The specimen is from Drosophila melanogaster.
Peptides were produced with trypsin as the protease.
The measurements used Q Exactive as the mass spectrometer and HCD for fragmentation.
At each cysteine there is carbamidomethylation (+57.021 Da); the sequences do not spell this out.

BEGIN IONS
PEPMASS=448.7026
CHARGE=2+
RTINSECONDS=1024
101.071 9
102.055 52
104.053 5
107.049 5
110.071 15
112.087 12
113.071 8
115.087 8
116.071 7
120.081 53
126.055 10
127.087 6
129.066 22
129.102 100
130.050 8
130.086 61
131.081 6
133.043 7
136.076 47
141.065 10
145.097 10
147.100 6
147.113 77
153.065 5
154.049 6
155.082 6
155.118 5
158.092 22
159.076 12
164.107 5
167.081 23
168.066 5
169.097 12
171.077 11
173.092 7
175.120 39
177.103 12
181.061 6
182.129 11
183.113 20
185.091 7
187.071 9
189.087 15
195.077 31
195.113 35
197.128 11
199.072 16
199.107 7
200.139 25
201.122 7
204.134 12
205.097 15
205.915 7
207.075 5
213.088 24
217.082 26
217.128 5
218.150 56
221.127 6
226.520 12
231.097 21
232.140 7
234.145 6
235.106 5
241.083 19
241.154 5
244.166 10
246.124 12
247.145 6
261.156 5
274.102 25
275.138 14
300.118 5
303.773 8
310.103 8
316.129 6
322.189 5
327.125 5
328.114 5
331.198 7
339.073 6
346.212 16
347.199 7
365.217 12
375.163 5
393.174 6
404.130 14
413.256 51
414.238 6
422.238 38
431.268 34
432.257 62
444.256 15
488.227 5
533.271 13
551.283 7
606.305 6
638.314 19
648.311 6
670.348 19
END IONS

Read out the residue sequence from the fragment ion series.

Precursor m/z 448.7026 at 2+ works out to 895.391 Da neutral mass.

y ions: C-terminus first, starting mass water plus a proton (19.018):
y1 147.113: +128.095 = K
y2 218.150: +71.037 = A
y3 365.217: +147.067 = F
y4 422.238: +57.021 = G
y5 551.283: +129.045 = E
y6 638.314: +87.031 = S
Beyond the last y ion, up to the whole peptide (MH+): 258.08 = tentatively E + E

Result: <gap 258.08>SEGFAK, incomplete where a mass is shown.

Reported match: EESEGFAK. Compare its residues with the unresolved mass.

258.08 = EE (calculated 258.085)
Total: 895.392 Da calculated, 895.391 Da from the precursor.

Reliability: high
Marked peaks: a1 at 102.055 | immonium F at 120.081 | y1-H2O at 129.102 | y1-NH3 at 130.086 | y1 at 147.113 | y2-H2O at 200.139 | y2-NH3 at 201.122 | y2 at 218.150 | a2 at 231.097 | b2-H2O at 241.083 | int. SEG at 274.102 | b3-H2O at 328.114 | y3 at 365.217 | y4 at 422.238 | y5-H2O at 533.271 | y5 at 551.283 | y6 at 638.314